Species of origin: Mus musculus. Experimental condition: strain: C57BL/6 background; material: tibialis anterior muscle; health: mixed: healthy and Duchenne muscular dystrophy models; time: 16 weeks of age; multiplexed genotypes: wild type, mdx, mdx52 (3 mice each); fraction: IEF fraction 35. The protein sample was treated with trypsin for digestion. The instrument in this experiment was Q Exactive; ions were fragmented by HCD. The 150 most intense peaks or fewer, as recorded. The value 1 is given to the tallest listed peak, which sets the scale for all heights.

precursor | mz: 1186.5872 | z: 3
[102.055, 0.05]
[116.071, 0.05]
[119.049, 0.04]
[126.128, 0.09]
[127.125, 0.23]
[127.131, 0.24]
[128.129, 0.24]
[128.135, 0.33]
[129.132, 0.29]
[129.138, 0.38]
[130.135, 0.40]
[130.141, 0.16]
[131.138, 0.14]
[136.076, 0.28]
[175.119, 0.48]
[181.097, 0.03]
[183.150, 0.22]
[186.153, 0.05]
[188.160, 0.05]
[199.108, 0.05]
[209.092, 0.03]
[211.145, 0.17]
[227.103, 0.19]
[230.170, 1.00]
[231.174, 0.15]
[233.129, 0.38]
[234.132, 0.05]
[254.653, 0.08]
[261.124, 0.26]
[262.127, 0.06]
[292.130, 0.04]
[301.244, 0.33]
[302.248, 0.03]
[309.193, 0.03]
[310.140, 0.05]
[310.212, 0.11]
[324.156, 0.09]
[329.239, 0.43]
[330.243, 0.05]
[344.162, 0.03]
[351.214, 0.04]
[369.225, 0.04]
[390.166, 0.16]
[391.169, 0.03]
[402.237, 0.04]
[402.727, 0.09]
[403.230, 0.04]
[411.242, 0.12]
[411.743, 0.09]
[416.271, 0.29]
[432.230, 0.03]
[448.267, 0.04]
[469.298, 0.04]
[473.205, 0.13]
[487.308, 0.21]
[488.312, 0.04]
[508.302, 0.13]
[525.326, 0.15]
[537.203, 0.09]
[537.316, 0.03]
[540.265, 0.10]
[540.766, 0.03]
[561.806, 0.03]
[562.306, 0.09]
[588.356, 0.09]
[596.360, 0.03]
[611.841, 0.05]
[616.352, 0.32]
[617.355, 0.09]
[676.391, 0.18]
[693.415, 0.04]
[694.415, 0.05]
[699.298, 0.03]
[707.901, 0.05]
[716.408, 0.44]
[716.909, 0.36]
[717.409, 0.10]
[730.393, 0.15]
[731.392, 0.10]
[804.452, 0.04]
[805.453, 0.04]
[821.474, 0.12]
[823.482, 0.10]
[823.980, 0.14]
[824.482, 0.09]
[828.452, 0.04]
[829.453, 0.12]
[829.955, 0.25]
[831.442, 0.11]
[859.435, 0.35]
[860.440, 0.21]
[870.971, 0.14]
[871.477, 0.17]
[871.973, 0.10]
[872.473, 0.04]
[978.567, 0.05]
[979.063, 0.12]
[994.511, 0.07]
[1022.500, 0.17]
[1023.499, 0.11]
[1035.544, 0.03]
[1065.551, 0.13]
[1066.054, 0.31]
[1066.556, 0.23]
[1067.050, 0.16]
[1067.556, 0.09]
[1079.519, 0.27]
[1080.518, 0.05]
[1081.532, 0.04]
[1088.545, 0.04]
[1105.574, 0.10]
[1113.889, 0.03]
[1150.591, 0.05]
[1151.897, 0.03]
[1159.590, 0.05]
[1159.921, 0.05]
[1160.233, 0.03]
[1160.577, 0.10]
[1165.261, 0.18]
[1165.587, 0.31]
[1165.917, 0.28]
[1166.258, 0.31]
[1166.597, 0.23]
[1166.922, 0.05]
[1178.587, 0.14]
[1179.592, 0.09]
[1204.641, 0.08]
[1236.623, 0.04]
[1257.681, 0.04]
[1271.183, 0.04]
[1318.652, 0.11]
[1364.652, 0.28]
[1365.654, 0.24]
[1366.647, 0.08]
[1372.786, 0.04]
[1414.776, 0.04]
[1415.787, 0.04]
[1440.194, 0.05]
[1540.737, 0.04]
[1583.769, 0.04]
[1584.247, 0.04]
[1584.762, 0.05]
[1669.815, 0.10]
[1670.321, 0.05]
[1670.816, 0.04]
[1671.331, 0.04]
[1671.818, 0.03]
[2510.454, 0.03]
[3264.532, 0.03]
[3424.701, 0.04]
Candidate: (tmt)-VSAENEYGVGEPYEM(ox)PEPIVATEQPAPPRR
Assignment confidence: almost certain, 99%
Other candidates: none found
Mods: a TMT 6/10/11-plex tag on the N-terminus and oxidation on M15
Formula: C153[13C]4H242N39[15N]O52S
Theoretical neutral mass: 3556.7347 Da
Error: +1.4 ppm
Cleavages seen: 18 of 29
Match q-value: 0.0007
Precursor neutral mass: 3556.740 Da
Order not fixed by the main ion series: G10-E11, P12-M15, P16-E17, P18-V20, A21-E23, P27-R29
Marked peaks:
Imm-E 102.055
reporter ion 126.128
reporter ion 127.125
reporter ion 127.131
reporter ion 128.129
reporter ion 128.135
reporter ion 129.132
reporter ion 129.138
reporter ion 130.135
reporter ion 130.141
reporter ion 131.138
Imm-Y 136.076
y1 175.119
int. PI-CO 183.150
int. EP-CO 199.108
int. EP-H2O 209.092
int. PI 211.145
int. EP 227.103
whole tag 230.170
whole tag isotope 231.174
int. PY-CO 233.129
int. PY-CO isotope 234.132
y4-NH3++ 254.653
int. PY 261.124
int. PY isotope 262.127
a1 301.244
a1 isotope 302.248
int. PIV 310.212
int. PEP 324.156
b1 329.239
b1 isotope 330.243
int. PPR 351.214
int. EPY 390.166
int. EPY isotope 391.169
y7-NH3++ 402.727
y7-NH3++ isotope 403.230
y7++ 411.242
y7++ isotope 411.743
b2 416.271
b3-H2O 469.298
b3 487.308
b3 isotope 488.312
y4-NH3 508.302
y4 525.326
int. PYEM(ox) 537.203
y10++ 561.806
a4 588.356
y5 596.360
b4 616.352
b4 isotope 617.355
y6-NH3 676.391
y6 693.415
y13-NH3++ 707.901
y13++ 716.408
y13++ isotope 716.909
y13++ 2nd isotope 717.409
b5 730.393
b5 isotope 731.392
y7-NH3 804.452
y7 821.474
y15++ 829.453
a6 831.442
b6 859.435
b6 isotope 860.440
a7 994.511
b7 1022.500
b7 isotope 1023.499
b8 1079.519
b8 isotope 1080.518
y19-H2O++ 1088.545
y10-NH3 1105.574
a9 1150.591
b9-H2O 1160.577
precursor-CH4SO+++ 1165.261
precursor-CH4SO+++ isotope 1165.587
precursor-CH4SO+++ 2nd isotope 1165.917
precursor-CH4SO+++ 3rd isotope 1166.258
b9 1178.587
b9 isotope 1179.592
y11-NH3 1204.641
b11 1364.652
b11 isotope 1365.654
b11 2nd isotope 1366.647
y13-NH3 1414.776
y13-NH3 isotope 1415.787